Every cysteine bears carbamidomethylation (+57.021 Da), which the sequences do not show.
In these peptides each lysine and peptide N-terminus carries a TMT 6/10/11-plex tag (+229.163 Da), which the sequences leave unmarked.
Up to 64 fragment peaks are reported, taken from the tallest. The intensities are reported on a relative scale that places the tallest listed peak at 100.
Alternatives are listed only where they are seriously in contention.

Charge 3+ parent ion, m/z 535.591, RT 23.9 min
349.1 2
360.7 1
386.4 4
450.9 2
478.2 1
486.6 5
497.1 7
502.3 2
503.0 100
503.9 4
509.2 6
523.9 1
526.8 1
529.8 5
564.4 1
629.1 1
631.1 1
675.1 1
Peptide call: DKS[+79.9663]EEESSR (very strong)
Modifications: phosphorylation on S3; Chemical formula: C56[13C]8H108N15[15N]2O28P; Monoisotopic mass: 1603.7496 Da; Bond coverage: 0 of 8; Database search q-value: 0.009; Species: Mus musculus; Neutral mass: 1603.751 Da; Residues the ladder does not order: D1-R9
Annotation: 386.4 -> b3-H3PO4²⁺ | 503.0 -> parent-H3PO4³⁺ | 529.8 -> parent-H2O³⁺

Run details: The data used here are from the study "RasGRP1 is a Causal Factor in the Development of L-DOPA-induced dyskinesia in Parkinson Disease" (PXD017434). The material is from Mus musculus. Proteins were cut into peptides with trypsin. Spectra were recorded on Orbitrap Fusion using CID fragmentation. Expect fragment mass errors of up to 0.5 m/z.